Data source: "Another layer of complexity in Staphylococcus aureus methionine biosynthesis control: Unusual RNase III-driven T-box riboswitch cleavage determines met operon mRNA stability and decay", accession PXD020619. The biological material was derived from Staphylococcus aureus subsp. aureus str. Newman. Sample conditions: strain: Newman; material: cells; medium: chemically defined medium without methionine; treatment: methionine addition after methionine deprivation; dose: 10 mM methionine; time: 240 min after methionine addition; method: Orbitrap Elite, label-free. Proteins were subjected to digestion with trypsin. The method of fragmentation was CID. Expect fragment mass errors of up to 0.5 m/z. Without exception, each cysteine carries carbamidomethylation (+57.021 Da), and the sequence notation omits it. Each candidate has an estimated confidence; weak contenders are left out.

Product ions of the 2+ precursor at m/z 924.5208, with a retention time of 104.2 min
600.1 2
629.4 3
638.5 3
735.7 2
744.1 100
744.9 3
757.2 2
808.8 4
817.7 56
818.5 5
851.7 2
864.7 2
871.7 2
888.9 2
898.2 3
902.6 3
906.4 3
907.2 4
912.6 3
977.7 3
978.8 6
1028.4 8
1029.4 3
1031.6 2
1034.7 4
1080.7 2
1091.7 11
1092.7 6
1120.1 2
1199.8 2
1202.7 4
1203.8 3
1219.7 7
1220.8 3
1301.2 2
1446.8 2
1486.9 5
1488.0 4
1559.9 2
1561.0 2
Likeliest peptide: TIFPGIQGGPLEHVIAAK
Match confidence: 99%
Modifications: none; Precursor error: -1.9 ppm; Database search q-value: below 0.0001; Protein: Serine hydroxymethyltransferase (glyA, A6QIV7); Residues: 249-266; Precursor neutral mass: 1847.027 Da
Annotation: 629.4 b6; 638.5 y6; 744.1 y15++; 817.7 y16++; 977.7 y9; 1034.7 y10; 1091.7 y11; 1092.7 y11 iso1; 1202.7 y12-NH3; 1203.8 y12-NH3 iso1; 1219.7 y12; 1220.8 y12 iso1; 1446.8 b14; 1486.9 y15; 1488.0 y15 iso1; 1559.9 b15; 1561.0 b15 iso1